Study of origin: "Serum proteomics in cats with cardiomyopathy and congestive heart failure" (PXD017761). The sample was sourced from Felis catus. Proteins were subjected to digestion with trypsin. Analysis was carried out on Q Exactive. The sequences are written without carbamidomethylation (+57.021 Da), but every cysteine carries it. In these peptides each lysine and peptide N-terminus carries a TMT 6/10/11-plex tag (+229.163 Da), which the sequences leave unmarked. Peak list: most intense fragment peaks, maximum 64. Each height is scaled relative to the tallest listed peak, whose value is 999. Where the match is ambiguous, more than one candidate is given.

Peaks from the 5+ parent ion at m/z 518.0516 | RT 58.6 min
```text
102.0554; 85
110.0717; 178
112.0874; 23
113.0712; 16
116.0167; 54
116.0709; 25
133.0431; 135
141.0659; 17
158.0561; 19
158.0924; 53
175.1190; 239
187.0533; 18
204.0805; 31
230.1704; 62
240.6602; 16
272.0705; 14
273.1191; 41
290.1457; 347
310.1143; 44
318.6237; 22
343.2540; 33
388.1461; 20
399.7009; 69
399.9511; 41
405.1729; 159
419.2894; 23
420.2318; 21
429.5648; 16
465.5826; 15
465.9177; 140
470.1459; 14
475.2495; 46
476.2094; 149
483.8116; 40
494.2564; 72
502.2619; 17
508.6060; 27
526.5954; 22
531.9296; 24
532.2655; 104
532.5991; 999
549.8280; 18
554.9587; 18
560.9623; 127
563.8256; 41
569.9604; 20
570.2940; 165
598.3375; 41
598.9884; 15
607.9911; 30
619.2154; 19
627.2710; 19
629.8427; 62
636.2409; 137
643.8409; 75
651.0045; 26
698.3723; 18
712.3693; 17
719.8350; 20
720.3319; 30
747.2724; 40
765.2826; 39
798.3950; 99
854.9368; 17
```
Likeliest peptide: IHKECCHGDLLECADDR (near certain)
Molecular formula: C100[13C]8H174N30[15N]2O35S3
Monoisotopic mass: 2585.2191 Da
Error: +1.0 ppm
Explained intensity: 77%
Bond coverage: 16 of 16
Protein: Albumin (ALB, P49064)
Location: 265-281
Taxon: Felis catus
Neutral mass: 2585.222 Da
Residues whose order the peaks leave open: none
Annotated peaks:
```text
102.0554; 85 = imm. E
110.0717; 178 = imm. H
112.0874; 23 = imm. R-NH3
113.0712; 16 = unassigned
116.0167; 54 = unassigned
116.0709; 25 = unassigned
133.0431; 135 = imm. C(cam)
141.0659; 17 = unassigned
158.0561; 19 = unassigned
158.0924; 53 = y1-NH3
175.1190; 239 = y1
187.0533; 18 = unassigned
204.0805; 31 = unassigned
230.1704; 62 = intact tag
240.6602; 16 = b2++
272.0705; 14 = unassigned
273.1191; 41 = y2-NH3
290.1457; 347 = y2
310.1143; 44 = y5-NH3++
318.6237; 22 = y5++
343.2540; 33 = b1
388.1461; 20 = y3-NH3
399.7009; 69 = unassigned
399.9511; 41 = unassigned
405.1729; 159 = y3
419.2894; 23 = b3++
420.2318; 21 = unassigned
429.5648; 16 = b6+++
465.5826; 15 = unassigned
465.9177; 140 = unassigned
470.1459; 14 = int. CHGD
475.2495; 46 = b7+++
476.2094; 149 = y4
483.8116; 40 = b4++
494.2564; 72 = b8+++
502.2619; 17 = unassigned
508.6060; 27 = unassigned
526.5954; 22 = unassigned
531.9296; 24 = unassigned
532.2655; 104 = unassigned
532.5991; 999 = b9+++
549.8280; 18 = unassigned
554.9587; 18 = unassigned
560.9623; 127 = unassigned
563.8256; 41 = b5++
569.9604; 20 = unassigned
570.2940; 165 = b10+++
598.3375; 41 = unassigned
598.9884; 15 = unassigned
607.9911; 30 = b11+++
619.2154; 19 = y5-NH3
627.2710; 19 = unassigned
629.8427; 62 = unassigned
636.2409; 137 = y5
643.8409; 75 = b6++
651.0045; 26 = b12+++
698.3723; 18 = unassigned
712.3693; 17 = b7++
719.8350; 20 = unassigned
720.3319; 30 = unassigned
747.2724; 40 = y6-H2O
765.2826; 39 = y6
798.3950; 99 = b9++
854.9368; 17 = b10++
```